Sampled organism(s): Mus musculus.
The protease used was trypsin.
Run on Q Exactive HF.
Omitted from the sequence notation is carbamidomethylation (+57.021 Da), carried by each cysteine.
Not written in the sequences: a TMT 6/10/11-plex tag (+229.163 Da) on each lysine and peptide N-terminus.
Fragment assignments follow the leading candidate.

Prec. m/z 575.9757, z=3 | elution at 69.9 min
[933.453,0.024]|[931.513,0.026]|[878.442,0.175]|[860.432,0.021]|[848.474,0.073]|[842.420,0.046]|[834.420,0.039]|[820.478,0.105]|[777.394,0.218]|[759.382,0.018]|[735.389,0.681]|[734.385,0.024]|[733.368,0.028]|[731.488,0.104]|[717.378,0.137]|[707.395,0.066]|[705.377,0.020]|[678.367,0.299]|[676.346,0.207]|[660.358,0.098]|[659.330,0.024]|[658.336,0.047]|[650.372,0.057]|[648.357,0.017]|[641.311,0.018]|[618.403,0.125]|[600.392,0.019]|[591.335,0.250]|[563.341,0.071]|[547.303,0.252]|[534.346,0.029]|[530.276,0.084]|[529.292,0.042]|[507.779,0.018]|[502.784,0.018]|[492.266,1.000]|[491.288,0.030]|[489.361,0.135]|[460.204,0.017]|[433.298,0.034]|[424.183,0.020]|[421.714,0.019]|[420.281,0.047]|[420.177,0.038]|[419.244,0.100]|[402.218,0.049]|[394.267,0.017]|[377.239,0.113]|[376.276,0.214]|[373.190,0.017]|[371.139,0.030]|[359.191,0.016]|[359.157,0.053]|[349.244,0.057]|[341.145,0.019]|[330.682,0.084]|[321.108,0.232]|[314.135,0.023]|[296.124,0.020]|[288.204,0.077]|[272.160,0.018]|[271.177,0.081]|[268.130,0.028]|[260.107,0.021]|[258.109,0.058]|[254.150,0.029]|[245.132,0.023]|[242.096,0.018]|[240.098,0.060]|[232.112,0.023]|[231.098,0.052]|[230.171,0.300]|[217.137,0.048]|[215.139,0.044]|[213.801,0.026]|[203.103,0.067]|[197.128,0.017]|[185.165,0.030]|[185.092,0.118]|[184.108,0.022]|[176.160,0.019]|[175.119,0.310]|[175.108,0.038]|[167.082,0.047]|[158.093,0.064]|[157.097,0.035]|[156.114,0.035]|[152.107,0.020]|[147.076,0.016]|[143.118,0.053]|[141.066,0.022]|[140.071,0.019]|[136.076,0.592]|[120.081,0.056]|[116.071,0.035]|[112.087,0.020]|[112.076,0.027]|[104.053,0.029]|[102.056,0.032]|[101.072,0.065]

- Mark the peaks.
  175.119 is y1, 288.204 is y2, 419.244 is y3, 547.303 is y4, 676.346 is y5, 777.394 is y6, 878.442 is y7, 377.239 is b1, 492.266 is b2, 591.335 is b3, 678.367 is b4, 735.389 is b5, 848.474 is b6, 158.093 is y1-NH3, 271.177 is y2-NH3, 402.218 is y3-NH3, 529.292 is y4-H2O, 530.276 is y4-NH3, 658.336 is y5-H2O, 759.382 is y6-H2O, 860.432 is y7-H2O, 660.358 is b4-H2O, 717.378 is b5-H2O, 931.513 is b7-H2O, 349.244 is a1, 563.341 is a3, 650.372 is a4, 707.395 is a5, 820.478 is a6, 175.108 is internal TT-CO, 185.092 is internal TT-H2O, 197.128 is internal LT-H2O, 203.103 is internal TT, 215.139 is internal LT, 217.137 is internal ML-CO, 231.098 is internal TE, 232.112 is internal QM-CO, 240.098 is internal EQ-H2O, 245.132 is internal ML, 254.150 is internal GLT-H2O, 258.109 is internal EQ, 260.107 is internal QM, 272.160 is internal GLT, 341.145 is internal TEQ-H2O, 359.157 is internal TEQ, 359.191 is internal SGLT, 373.190 is internal QML, 460.204 is internal TTEQ, 101.072 is imm(Q), 102.056 is imm(E), 104.053 is imm(M), 112.087 is imm(R-NH3), 120.081 is imm(F), 230.171 is intact tag

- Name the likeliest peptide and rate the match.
  FDVSGLTTEQMLR
Confidence in the match: almost certain

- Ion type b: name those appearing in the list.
  b1, b2, b3, b4, b5 and b6.